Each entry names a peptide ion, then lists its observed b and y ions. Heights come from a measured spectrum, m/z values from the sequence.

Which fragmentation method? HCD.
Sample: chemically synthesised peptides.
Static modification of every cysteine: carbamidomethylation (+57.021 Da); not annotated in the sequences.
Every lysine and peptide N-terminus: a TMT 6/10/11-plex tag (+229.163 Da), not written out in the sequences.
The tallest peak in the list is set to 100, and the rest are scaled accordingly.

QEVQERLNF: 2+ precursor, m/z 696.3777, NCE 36
* 166.086 9 [y1+]
* 280.129 12 [y2+]
* 358.229 58 [b1+]
* 487.271 93 [b2+]
* 500.275 79 [b6++]
* 549.314 46 [y4+]
* 556.817 15 [b7++]
* 586.340 100 [b3+]
* 613.838 55 [b8++]
* 678.357 17 [y5+]
* 714.398 98 [b4+]
* 806.416 23 [y6+]
* 843.441 63 [b5+]
* 905.484 80 [y7+]
* 999.542 7 [b6+]
* 1034.526 64 [y8+]

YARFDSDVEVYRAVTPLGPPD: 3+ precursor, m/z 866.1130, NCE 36
* 134.045 1 [y1+]
* 231.098 93 [y2+]
* 310.690 3 [b3++]
* 328.150 88 [y3+]
* 385.172 12 [y4+]
* 393.234 11 [b1+]
* 441.737 35 [b5++]
* 464.271 6 [b2+]
* 542.767 42 [b7++]
* 592.301 4 [b8++]
* 595.309 4 [y6+]
* 620.372 5 [b3+]
* 656.822 17 [b9++]
* 706.356 11 [b10++]
* 787.888 3 [b11++]
* 857.936 13 [y16++]
* 866.462 100 [y9+]
* 882.467 21 [b5+]
* 901.457 7 [b13++]
* 950.991 3 [b14++]
* 1001.515 11 [b15++]
* 1050.042 5 [b16++]
* 1084.526 21 [b7+]
* 1106.584 16 [b17++]
* 1135.094 52 [b18++]
* 1284.695 5 [y12+]
* 1312.637 5 [b9+]
* 1512.806 7 [y14+]

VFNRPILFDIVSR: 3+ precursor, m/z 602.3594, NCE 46
* 175.119 96 [y1+]
* 262.151 21 [y2+]
* 329.239 93 [b1+]
* 361.219 15 [y3+]
* 373.729 13 [b4++]
* 422.256 3 [b5++]
* 474.303 100 [y4+]
* 476.307 57 [b2+]
* 478.798 11 [b6++]
* 535.340 14 [b7++]
* 589.330 28 [y5+]
* 590.350 38 [b3+]
* 608.874 9 [b8++]
* 665.385 1 [y11++]
* 666.387 88 [b9++]
* 722.929 2 [b10++]
* 736.399 25 [y6+]
* 738.920 2 [y12++]
* 746.451 2 [b4+]
* 772.464 3 [b11++]
* 815.980 1 [b12++]
* 849.483 25 [y7+]
* 956.588 1 [b6+]
* 962.567 8 [y8+]
* 1059.620 31 [y9+]
* 1331.767 5 [b9+]

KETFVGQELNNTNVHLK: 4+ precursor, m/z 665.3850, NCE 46
* 294.218 4 [b1++]
* 313.713 18 [y3++]
* 358.739 22 [b2++]
* 376.276 100 [y1+]
* 409.263 36 [b3++]
* 482.797 64 [b4++]
* 489.360 93 [y2+]
* 532.331 48 [b5++]
* 560.842 49 [b6++]
* 587.428 9 [b1+]
* 624.871 70 [b7++]
* 626.419 34 [y3+]
* 689.393 68 [b8++]
* 716.471 7 [b2+]
* 725.487 5 [y4+]
* 745.935 8 [b9++]
* 802.956 5 [b10++]
* 817.518 7 [b3+]
* 839.530 3 [y5+]
* 940.578 1 [y6+]
* 964.587 11 [b4+]
* 1063.655 7 [b5+]
* 1120.677 7 [b6+]
* 1248.735 3 [b7+]
* 1377.778 3 [b8+]

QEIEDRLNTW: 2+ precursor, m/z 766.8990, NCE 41
* 205.097 13 [y1+]
* 306.145 11 [y2+]
* 358.229 48 [b1+]
* 487.271 100 [b2+]
* 500.767 13 [b6++]
* 600.355 51 [b3+]
* 614.330 6 [b8++]
* 664.854 3 [b9++]
* 689.373 57 [y5+]
* 729.398 41 [b4+]
* 804.400 29 [y6+]
* 844.425 60 [b5+]
* 933.442 8 [y7+]
* 1000.526 2 [b6+]
* 1046.526 18 [y8+]
* 1175.569 15 [y9+]

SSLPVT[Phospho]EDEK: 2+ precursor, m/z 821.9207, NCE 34
* 317.202 25 [b1+]
* 376.276 37 [y1+]
* 404.234 66 [b2+]
* 505.318 57 [y2+]
* 517.318 100 [b3+]
* 614.371 7 [b4+]
* 620.345 17 [y3+]
* 713.440 12 [b5+]
* 749.388 23 [y4+]
* 1126.523 3 [y7+]

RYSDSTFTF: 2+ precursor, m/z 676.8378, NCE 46
* 166.086 60 [y1+]
* 267.134 21 [y2+]
* 376.200 100 [b4++]
* 386.271 25 [b1+]
* 419.716 15 [b5++]
* 470.240 8 [b6++]
* 636.367 11 [b3+]
* 751.394 86 [b4+]
* 838.426 10 [b5+]
* 939.473 11 [b6+]